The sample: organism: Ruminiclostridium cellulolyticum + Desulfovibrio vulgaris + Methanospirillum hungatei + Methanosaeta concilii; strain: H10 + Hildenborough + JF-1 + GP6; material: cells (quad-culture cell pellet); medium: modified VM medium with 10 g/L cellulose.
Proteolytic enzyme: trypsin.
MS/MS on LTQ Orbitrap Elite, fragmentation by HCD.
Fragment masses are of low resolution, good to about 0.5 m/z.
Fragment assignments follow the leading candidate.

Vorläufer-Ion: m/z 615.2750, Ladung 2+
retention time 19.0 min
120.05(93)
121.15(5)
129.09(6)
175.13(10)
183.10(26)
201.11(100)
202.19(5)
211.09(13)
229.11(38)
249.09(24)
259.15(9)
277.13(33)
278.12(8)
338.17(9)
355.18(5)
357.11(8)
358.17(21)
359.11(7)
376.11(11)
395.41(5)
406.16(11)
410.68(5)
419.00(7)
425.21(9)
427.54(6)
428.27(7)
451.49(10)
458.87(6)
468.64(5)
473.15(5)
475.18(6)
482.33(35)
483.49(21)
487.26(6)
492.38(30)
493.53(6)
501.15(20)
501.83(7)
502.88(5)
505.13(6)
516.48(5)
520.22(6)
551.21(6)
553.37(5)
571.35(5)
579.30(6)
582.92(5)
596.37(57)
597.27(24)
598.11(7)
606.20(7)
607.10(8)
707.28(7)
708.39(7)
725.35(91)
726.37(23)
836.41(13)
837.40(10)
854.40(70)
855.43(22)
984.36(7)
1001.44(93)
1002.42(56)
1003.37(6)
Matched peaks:
y1+	175.13
y2+	338.17
y3+	425.21
y4+	482.33
y5+	596.37
y6+	725.35
y7+	854.40
y8+	1001.44
y8++	501.15
b2+	229.11
b3+	376.11
b4+	505.13
y5-NH3+	579.30
y6-H2O+	707.28
y6-NH3+	708.39
y7-H2O+	836.41
y8-NH3+	984.36
y8-H2O++	492.38
b2-H2O+	211.09
b3-H2O+	358.17
b4-H2O+	487.26
a2+	201.11
precursor-NH3++	607.10
Imm-F	120.05
b3-H2O+ iso1	359.11
y5+ iso1	597.27
y6+ iso1	726.37
y7+ iso1	855.43
y8+ iso1	1002.42
Interpretation: EVFEENGSYR, probability 99%
Mods: none
Elemental formula: C53H76N14O20
Monoisotopic mass: 1228.5360 Da
Error: -0.5 ppm
Intensity explained: 75%
Cleavages seen: 8 of 9
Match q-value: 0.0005
Measured neutral mass: 1228.535 Da
Termini: one end was not made by the enzyme
Stretches of unproven order: E1-V2